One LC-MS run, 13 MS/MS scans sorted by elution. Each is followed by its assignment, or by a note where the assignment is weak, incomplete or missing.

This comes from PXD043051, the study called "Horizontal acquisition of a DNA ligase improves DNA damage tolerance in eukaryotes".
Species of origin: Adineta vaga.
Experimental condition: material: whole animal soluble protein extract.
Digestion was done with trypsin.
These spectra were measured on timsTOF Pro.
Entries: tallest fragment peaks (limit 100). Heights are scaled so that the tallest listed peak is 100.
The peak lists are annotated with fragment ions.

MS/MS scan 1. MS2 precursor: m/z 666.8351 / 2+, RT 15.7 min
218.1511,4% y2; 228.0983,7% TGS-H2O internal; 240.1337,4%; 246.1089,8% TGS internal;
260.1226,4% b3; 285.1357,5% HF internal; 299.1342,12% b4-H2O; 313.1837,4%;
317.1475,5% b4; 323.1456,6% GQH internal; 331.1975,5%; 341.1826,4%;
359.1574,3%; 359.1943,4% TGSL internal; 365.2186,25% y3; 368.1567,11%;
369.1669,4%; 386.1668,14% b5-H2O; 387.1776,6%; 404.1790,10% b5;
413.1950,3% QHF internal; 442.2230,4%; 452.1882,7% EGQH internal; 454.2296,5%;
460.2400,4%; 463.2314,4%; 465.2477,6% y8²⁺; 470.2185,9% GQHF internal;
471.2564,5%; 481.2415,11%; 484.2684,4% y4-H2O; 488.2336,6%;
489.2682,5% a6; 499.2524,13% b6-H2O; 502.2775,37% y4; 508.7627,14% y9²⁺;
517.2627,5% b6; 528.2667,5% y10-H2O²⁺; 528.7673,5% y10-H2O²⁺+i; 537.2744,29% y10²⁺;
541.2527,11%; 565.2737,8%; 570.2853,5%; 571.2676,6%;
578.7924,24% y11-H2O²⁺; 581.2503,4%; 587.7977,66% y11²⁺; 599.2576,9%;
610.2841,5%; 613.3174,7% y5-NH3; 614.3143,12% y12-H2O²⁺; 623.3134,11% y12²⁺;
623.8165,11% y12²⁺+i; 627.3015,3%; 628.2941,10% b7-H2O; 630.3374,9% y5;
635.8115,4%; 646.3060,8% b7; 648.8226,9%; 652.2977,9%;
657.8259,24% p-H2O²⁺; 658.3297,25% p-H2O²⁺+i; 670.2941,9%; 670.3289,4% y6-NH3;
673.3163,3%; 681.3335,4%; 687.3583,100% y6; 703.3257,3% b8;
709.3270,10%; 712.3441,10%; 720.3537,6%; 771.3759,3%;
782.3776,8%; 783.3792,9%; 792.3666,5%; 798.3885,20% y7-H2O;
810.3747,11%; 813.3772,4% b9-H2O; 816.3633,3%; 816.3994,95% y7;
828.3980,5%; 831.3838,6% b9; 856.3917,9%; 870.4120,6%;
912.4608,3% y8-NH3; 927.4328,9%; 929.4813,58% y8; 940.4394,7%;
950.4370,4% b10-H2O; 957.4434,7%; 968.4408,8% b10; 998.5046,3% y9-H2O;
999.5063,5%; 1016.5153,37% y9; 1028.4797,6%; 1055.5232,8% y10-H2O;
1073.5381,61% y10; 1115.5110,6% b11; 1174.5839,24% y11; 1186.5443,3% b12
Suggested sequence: SATGSLEGQHFAK
Posterior probability: 0.99
Lower-ranked matches: none in contention
Modified residues: none
Calculated monoisotopic mass: 1331.6470 Da
Cleavages seen: 12 of 12
Measured neutral mass: 1331.656 Da
Specificity: one end was not made by the enzyme
Residues the ladder does not order: none

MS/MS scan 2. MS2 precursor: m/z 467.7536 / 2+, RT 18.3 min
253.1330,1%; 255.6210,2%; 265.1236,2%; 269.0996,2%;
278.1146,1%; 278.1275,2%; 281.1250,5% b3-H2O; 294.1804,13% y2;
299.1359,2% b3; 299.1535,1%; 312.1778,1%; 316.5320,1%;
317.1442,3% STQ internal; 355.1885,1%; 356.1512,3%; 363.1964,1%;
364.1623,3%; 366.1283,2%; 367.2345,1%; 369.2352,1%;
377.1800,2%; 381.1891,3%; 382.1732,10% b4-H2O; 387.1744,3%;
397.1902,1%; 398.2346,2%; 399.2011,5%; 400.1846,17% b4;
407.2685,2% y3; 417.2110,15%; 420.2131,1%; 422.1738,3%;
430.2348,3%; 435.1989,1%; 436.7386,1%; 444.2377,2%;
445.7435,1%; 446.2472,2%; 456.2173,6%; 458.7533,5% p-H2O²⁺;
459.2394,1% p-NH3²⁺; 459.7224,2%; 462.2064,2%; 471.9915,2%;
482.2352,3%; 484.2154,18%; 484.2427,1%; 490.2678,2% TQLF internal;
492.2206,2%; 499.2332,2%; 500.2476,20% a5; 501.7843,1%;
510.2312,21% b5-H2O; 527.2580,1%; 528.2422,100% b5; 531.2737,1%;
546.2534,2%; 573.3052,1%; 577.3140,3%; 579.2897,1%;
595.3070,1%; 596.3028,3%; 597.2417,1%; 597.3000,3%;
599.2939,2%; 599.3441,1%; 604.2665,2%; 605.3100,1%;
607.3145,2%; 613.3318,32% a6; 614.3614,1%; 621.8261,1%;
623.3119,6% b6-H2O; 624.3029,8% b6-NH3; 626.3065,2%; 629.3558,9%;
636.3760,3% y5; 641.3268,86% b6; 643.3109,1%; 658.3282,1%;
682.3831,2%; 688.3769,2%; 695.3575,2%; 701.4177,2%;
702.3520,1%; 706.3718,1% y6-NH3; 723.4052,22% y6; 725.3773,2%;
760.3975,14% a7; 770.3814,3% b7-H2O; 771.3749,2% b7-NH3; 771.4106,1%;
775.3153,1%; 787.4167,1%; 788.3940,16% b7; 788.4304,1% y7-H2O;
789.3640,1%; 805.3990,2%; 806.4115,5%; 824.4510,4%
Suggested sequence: QT[Dehydrated]STQLFK
Posterior probability: 0.85
Lower-ranked matches: none in contention
Modified residues: dehydration on T2
Calculated monoisotopic mass: 933.4920 Da
Cleavages seen: 6 of 7
Measured neutral mass: 933.493 Da
Residues the ladder does not order: Q1-T2

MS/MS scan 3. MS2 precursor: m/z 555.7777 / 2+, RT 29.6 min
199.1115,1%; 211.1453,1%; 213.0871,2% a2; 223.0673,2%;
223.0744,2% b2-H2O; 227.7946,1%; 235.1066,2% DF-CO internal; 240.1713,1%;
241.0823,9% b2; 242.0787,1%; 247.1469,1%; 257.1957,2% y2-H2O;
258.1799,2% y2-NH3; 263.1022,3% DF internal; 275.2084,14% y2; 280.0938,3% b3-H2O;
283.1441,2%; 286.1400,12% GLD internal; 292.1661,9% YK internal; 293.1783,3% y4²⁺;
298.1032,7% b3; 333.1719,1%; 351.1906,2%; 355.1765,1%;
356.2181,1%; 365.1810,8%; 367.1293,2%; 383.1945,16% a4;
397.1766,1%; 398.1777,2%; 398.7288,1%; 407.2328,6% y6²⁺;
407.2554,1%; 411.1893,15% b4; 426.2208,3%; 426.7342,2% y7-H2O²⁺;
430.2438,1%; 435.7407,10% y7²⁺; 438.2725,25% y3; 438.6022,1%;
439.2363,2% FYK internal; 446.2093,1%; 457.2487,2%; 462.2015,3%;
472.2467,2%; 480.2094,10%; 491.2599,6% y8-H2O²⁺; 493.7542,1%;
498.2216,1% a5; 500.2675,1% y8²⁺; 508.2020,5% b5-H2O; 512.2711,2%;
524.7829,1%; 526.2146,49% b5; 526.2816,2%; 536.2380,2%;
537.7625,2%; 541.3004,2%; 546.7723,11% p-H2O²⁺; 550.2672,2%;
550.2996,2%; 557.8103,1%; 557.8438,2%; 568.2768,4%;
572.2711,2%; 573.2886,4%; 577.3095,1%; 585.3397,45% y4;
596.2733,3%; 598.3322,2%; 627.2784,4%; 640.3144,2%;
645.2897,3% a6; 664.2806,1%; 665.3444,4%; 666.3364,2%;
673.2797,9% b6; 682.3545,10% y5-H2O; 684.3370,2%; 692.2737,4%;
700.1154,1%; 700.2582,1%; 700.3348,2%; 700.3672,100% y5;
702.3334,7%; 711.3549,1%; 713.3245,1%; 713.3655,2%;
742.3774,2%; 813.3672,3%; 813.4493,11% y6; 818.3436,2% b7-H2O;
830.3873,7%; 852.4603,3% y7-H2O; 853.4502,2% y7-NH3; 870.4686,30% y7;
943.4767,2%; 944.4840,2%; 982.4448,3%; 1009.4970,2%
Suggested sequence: [Glu->pyro-Glu]-EEGLDFYKK
Posterior probability: 0.90
Lower-ranked matches: none in contention
Modified residues: cyclisation to pyroglutamate on the N-terminus
Calculated monoisotopic mass: 1109.5393 Da
Cleavages seen: 7 of 8
Measured neutral mass: 1109.541 Da
Residues the ladder does not order: none

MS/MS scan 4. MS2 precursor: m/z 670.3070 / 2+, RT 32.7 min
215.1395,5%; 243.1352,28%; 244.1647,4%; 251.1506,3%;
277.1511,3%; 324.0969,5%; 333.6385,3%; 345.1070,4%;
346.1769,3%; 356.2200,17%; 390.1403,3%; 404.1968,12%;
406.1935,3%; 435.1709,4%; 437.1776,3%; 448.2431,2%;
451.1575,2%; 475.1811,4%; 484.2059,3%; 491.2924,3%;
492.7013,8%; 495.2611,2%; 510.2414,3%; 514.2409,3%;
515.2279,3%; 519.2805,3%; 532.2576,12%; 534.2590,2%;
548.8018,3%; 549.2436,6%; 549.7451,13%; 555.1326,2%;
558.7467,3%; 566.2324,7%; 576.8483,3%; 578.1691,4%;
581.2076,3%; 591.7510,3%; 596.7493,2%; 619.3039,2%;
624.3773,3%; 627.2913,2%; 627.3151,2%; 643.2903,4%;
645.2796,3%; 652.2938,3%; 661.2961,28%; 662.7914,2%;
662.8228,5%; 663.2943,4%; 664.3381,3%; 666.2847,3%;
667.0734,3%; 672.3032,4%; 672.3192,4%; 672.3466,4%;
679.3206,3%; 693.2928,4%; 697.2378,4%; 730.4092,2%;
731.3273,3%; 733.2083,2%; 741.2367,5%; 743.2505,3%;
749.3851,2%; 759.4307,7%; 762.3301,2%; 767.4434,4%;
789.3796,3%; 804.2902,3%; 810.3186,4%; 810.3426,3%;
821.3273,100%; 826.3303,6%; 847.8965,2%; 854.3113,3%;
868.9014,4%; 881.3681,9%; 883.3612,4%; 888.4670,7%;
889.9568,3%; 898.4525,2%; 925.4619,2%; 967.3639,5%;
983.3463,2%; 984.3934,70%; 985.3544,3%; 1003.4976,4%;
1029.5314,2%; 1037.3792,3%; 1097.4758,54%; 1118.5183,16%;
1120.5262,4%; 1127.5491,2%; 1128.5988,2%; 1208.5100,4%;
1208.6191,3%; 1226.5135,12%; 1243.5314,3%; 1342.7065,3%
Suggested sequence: none found
Measured neutral mass: 1338.599 Da

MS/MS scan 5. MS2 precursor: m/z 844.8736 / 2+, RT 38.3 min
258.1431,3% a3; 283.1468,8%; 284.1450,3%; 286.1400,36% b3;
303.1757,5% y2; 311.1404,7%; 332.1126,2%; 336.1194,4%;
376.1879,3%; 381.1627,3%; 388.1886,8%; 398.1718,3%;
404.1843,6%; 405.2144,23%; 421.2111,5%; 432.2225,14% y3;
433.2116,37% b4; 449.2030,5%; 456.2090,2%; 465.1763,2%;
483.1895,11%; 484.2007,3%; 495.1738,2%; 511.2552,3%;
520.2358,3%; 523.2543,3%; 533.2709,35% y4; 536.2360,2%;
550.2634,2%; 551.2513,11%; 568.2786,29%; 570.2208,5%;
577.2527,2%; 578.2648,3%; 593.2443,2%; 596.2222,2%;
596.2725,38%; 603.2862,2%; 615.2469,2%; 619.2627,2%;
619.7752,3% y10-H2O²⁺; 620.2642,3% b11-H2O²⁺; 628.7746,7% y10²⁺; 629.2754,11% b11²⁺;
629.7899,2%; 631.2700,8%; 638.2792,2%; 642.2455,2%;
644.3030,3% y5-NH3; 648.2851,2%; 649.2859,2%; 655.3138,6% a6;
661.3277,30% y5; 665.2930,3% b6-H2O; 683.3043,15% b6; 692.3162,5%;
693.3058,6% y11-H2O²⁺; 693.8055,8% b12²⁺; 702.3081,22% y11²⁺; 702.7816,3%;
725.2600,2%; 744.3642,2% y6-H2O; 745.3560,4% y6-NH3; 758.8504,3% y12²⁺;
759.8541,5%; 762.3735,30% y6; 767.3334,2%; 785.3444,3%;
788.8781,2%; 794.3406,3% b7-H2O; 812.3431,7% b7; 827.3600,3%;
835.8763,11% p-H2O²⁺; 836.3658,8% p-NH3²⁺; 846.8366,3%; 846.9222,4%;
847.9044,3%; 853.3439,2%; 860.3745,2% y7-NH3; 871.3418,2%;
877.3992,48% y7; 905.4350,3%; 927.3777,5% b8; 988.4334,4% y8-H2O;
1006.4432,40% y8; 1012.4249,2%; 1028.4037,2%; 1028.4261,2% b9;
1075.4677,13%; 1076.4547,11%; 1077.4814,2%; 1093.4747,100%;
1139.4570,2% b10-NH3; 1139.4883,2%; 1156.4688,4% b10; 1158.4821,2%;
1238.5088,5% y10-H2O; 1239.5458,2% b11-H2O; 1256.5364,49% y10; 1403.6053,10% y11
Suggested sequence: GDIFPH[Oxidation]EDTQTEQR
Posterior probability: 0.45
Lower-ranked matches: GDIFH[Oxidation]PEDTQTEQR - 0.15; GDIFHP[Oxidation]EDTQTEQR - 0.15
Measured neutral mass: 1687.733 Da

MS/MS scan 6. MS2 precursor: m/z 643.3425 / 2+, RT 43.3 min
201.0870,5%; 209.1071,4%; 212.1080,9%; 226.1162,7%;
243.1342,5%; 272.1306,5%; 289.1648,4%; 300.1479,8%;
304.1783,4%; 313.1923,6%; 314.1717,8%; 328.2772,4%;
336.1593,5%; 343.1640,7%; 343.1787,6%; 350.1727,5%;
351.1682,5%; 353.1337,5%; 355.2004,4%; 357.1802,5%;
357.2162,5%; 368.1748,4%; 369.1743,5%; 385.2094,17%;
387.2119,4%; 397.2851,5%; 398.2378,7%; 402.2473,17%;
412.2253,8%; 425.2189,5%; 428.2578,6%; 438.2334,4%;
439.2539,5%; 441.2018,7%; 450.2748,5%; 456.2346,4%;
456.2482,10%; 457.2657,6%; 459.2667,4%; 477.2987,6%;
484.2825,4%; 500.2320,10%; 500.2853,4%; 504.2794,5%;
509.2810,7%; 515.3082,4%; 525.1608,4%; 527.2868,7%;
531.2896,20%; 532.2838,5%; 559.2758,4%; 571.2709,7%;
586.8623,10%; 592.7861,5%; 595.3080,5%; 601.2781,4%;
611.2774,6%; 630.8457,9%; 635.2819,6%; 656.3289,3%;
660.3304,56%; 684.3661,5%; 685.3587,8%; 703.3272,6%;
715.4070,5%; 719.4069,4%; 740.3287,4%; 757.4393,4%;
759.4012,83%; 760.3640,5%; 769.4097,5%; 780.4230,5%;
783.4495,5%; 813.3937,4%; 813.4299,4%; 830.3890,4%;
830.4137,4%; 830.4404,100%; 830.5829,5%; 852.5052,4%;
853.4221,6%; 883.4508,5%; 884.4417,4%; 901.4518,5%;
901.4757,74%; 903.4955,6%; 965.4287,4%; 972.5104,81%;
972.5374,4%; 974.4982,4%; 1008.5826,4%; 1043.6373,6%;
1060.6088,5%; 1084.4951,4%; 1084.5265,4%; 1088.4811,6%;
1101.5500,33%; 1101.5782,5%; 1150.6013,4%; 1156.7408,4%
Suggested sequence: none found
Measured neutral mass: 1284.670 Da

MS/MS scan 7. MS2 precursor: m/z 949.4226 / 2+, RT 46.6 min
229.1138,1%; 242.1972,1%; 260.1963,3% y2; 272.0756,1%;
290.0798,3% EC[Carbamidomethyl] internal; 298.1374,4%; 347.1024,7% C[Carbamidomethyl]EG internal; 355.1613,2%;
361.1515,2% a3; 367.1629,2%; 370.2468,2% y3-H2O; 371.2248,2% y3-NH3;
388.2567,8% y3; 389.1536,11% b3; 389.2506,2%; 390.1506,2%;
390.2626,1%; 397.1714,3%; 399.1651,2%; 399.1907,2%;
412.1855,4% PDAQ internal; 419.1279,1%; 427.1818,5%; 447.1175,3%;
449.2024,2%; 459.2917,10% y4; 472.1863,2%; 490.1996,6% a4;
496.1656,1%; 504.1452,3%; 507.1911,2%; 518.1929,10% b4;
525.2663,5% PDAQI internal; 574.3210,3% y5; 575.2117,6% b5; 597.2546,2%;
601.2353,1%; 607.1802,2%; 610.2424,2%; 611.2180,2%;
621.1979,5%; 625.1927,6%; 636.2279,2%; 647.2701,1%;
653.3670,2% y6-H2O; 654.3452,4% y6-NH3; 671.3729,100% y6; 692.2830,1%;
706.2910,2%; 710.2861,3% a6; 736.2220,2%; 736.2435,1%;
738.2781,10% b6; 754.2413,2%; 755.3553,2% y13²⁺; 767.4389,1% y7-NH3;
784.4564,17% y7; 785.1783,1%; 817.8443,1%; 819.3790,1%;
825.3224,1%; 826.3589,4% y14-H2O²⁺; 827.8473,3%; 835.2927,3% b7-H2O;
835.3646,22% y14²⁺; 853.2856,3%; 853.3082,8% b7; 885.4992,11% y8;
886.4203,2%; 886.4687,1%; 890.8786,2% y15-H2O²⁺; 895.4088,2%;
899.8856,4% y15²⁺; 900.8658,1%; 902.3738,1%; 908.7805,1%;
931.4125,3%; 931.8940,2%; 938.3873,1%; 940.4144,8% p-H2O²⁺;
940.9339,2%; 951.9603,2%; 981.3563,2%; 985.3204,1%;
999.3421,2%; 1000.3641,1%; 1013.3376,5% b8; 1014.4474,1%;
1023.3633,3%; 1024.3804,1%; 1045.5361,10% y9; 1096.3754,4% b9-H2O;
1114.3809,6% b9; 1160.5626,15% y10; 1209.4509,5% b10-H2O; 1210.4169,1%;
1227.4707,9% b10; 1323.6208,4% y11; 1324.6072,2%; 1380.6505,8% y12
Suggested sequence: VEC[Carbamidomethyl]EGYDC[Carbamidomethyl]TLPDAQIK
Posterior probability: 0.75
Lower-ranked matches: none in contention
Measured neutral mass: 1896.831 Da

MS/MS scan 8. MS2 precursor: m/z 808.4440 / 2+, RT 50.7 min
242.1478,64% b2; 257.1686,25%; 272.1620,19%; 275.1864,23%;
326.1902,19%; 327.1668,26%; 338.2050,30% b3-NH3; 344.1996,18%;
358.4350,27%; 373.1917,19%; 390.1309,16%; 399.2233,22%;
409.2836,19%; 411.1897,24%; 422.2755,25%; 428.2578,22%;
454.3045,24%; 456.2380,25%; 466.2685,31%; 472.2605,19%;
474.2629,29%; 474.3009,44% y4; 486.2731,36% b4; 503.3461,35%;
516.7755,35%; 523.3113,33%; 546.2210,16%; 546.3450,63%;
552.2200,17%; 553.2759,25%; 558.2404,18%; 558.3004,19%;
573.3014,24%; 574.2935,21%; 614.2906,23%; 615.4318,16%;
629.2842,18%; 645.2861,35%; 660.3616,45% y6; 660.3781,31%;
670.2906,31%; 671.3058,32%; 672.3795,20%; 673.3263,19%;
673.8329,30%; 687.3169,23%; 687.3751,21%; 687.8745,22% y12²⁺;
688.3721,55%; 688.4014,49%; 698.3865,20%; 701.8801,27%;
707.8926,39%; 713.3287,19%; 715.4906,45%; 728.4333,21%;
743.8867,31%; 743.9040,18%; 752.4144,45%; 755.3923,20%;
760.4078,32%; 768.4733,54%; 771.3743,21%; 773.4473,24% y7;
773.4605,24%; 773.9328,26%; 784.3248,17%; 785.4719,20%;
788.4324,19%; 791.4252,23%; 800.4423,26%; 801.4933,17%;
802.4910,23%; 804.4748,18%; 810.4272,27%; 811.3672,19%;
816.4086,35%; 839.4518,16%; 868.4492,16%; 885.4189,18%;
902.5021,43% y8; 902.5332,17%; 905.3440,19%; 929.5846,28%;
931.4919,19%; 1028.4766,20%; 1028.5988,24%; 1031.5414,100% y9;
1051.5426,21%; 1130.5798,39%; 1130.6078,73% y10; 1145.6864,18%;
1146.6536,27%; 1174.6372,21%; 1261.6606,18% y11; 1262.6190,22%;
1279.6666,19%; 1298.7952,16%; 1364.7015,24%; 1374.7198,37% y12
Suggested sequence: LQLMVEEIDAAK[Carbamidomethyl]AK
Posterior probability: 0.65
Lower-ranked matches: LQLMVEEIDAAKAK[Carbamidomethyl] - 0.05
The fragments leave the site open.
Measured neutral mass: 1614.873 Da

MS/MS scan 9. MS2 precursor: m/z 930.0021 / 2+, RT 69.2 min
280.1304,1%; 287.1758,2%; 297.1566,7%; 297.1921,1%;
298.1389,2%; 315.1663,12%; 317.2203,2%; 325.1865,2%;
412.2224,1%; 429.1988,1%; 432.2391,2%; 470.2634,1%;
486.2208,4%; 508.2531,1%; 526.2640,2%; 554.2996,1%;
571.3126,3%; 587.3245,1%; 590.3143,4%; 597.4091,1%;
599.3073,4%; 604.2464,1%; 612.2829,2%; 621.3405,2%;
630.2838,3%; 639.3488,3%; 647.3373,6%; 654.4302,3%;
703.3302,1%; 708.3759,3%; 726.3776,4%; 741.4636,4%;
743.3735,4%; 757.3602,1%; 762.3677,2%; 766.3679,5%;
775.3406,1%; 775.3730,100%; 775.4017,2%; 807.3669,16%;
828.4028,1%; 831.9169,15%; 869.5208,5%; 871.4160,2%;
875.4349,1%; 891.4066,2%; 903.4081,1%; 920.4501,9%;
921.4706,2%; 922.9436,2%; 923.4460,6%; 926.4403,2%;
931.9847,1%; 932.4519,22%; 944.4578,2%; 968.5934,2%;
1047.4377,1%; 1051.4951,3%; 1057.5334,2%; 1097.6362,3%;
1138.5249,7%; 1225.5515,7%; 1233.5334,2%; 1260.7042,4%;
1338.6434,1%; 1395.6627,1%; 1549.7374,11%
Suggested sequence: no confident match
Measured neutral mass: 1857.990 Da

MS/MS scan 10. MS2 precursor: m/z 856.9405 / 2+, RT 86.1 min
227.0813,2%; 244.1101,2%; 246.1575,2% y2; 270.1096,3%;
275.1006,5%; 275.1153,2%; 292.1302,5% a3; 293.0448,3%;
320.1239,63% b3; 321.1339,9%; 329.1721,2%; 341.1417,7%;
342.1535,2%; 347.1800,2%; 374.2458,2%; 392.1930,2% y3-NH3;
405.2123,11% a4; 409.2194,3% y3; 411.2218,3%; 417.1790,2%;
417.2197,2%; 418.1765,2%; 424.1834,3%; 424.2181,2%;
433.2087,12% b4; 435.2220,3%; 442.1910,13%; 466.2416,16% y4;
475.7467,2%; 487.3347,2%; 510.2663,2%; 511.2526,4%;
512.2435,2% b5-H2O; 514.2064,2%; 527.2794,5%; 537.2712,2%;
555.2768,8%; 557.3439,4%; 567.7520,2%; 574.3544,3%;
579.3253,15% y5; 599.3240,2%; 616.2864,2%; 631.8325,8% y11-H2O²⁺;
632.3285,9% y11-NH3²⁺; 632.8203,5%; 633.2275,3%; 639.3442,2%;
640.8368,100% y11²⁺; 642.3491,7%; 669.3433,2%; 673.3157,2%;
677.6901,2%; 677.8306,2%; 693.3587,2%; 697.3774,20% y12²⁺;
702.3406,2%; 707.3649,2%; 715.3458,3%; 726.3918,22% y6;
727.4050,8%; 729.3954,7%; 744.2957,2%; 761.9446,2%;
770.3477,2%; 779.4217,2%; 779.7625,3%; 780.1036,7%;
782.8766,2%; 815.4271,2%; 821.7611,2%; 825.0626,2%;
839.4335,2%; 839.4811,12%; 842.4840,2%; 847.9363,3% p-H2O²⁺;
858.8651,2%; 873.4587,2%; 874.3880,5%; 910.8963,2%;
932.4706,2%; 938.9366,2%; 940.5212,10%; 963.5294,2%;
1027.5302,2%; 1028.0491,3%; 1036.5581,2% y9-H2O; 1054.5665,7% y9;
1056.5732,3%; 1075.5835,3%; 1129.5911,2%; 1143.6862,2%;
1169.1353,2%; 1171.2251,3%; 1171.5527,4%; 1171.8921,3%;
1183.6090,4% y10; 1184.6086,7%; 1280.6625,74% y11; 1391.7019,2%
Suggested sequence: DGFLPEGTR[Methyl]FIGYAR
Posterior probability: 0.55
Lower-ranked matches: DGFLPE[Methyl]GTRFIGYAR - 0.35
The fragments leave the site open.
Measured neutral mass: 1711.866 Da

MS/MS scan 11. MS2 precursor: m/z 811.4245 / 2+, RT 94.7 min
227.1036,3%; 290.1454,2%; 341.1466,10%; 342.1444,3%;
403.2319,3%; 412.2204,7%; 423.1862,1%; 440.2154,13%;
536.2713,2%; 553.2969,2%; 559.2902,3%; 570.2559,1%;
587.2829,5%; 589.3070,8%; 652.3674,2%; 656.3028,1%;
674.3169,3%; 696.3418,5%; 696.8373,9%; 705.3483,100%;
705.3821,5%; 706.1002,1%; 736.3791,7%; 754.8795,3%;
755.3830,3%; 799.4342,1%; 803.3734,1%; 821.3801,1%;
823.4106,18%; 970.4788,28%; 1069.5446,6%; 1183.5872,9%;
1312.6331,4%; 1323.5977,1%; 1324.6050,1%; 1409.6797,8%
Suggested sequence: none found
Measured neutral mass: 1620.834 Da

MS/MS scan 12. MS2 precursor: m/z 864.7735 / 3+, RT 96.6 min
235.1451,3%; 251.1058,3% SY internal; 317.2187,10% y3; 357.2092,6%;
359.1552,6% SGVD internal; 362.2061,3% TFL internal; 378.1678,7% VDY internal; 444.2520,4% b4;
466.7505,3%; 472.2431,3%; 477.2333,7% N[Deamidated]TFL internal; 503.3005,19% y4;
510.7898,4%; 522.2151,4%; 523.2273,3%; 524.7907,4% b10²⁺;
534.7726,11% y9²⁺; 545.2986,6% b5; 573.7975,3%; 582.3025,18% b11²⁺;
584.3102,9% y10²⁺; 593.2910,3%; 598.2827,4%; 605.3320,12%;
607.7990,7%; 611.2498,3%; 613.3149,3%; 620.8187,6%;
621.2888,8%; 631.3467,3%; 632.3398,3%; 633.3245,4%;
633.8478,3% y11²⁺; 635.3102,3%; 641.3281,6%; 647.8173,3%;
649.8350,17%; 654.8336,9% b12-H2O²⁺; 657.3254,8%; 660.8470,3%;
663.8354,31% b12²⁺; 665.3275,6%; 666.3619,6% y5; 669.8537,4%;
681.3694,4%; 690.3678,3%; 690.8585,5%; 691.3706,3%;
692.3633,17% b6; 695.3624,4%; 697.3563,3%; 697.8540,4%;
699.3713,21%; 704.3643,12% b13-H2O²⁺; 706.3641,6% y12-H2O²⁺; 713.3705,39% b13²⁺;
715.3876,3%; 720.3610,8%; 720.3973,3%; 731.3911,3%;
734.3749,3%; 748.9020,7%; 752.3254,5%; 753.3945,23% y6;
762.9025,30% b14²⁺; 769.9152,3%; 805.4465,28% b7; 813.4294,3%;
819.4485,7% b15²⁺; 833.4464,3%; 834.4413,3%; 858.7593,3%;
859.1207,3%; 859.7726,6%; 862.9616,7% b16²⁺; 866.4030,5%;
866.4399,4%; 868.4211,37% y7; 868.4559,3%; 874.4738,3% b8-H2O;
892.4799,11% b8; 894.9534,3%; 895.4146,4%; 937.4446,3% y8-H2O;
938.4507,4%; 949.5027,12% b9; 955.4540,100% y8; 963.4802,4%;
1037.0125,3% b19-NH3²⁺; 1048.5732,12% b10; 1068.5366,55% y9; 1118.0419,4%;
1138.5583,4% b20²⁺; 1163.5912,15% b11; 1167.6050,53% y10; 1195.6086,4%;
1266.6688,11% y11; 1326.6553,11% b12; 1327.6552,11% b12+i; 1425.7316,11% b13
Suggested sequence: SLKN[Deamidated]TFLSGVDYVVISDSYWLGK
Posterior probability: 0.95
Lower-ranked matches: none in contention
Modified residues: deamidation on N4
Calculated monoisotopic mass: 2591.3159 Da
Cleavages seen: 17 of 22
Measured neutral mass: 2591.299 Da
Residues the ladder does not order: S1-N4, L21-K23

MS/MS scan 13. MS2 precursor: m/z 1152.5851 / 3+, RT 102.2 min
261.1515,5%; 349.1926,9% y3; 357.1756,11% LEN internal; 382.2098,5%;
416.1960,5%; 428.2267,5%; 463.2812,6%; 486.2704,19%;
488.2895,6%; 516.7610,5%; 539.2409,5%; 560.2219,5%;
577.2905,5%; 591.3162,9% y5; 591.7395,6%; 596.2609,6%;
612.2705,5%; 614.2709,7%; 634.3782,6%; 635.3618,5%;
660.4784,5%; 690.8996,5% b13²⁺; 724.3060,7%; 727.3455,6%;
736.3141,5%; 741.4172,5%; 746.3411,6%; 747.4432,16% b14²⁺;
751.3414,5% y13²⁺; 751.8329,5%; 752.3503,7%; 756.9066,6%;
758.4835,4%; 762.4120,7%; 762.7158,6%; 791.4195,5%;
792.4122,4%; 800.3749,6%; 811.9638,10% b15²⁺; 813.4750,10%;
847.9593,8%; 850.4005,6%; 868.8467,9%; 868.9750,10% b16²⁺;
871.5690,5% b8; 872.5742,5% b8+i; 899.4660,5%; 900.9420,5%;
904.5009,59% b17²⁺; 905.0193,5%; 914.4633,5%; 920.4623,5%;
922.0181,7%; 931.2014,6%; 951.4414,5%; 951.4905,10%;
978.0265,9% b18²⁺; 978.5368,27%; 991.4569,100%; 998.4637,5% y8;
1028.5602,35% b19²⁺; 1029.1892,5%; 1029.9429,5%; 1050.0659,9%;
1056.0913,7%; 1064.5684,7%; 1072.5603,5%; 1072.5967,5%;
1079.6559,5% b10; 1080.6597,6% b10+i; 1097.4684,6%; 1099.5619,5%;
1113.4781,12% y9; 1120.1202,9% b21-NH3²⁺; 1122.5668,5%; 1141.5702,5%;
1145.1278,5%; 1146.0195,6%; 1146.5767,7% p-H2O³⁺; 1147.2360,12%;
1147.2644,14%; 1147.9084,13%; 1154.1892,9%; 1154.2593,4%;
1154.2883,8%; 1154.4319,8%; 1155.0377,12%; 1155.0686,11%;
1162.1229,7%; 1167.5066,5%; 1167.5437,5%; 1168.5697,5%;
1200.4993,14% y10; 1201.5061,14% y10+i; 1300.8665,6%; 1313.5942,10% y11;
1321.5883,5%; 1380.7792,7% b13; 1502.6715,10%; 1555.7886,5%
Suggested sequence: ILALIYLAHASDVLENAFTSLSDEDYE[Methyl]VAMK
Posterior probability: 0.70
Lower-ranked matches: ILALIYLAHASDVLENAFTSLSDED[Methyl]YEVAMK - 0.10; ILALIYLAHASDVLENAFTSLSDE[Methyl]DYEVAMK - 0.05
The fragments leave the site open.
Measured neutral mass: 3454.733 Da